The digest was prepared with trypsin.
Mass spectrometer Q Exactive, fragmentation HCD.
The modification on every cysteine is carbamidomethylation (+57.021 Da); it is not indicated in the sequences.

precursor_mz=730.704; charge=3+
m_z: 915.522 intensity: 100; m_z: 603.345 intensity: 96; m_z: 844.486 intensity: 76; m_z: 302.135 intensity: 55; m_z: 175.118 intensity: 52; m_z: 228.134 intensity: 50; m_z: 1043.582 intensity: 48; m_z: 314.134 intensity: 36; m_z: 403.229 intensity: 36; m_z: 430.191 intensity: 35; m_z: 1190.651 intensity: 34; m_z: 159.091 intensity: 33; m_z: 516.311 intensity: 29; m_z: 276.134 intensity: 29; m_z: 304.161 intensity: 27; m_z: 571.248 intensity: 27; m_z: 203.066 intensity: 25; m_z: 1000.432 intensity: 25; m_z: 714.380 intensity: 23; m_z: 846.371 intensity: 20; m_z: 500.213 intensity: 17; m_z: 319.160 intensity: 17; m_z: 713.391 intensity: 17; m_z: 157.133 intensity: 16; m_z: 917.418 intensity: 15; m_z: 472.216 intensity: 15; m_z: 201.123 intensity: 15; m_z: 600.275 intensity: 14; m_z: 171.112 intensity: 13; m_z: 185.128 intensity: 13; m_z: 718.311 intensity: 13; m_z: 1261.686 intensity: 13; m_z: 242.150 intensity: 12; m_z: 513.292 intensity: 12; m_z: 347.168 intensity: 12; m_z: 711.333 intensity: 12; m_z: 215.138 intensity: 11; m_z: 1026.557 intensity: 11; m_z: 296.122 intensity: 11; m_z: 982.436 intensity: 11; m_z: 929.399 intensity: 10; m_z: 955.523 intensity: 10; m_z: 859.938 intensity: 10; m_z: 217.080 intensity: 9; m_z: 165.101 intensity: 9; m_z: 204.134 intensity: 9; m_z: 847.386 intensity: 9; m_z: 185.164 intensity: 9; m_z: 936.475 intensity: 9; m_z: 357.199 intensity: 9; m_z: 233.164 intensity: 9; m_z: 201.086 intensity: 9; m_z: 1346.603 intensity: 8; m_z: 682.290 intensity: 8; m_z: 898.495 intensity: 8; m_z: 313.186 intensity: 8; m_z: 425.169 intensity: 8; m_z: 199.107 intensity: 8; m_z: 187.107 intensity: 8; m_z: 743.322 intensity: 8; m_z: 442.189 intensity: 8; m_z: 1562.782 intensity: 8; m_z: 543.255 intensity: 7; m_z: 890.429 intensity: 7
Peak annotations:
175.118: y1 +R
304.161: y2 +E
403.229: y3 +V
516.311: y4 +L
603.345: y5 +S
844.486: y7 +LQ
915.522: y8 +A
1043.582: y9 +Q
1190.651: y10 +F
1261.686: y11 +A
1562.782: y13 +DW
203.066: b2 +SD
302.135: b3 +V
430.191: b4 +Q
743.322: b7 +PTD
929.399: b8 +W
1000.432: b9 +A
1346.603: b12 +FQA
713.391: y6-18
714.380: y6-17
357.199: y6-18^2+
898.495: y8-17
1026.557: y9-17
513.292: y9-18^2+
157.133: AL-28 internal
171.112: PT-28 internal
185.128: AL internal
199.107: PT internal
201.123: SL internal
217.080: TD internal
228.134: VQ internal
242.150: LQ internal
276.134: FQ internal
296.122: PTD-18 internal
313.186: QAL internal
314.134: PTD internal
347.168: AFQ internal
442.189: QPTD internal
500.213: PTDW internal
571.248: PTDWA internal
159.091: Imm-W
Peptide candidates:
- SDVQPTDWAFQALQSLVER: probable
Mods: none | Elemental formula: C97H148N26O32 | Explained intensity: 81% | Backbone bonds with an ion: 15 of 18 | Precursor neutral mass: 2189.090 Da | Termini: one end was not made by the enzyme | Order not shown by the fragments: S1-D2, P5-T6, L13-Q14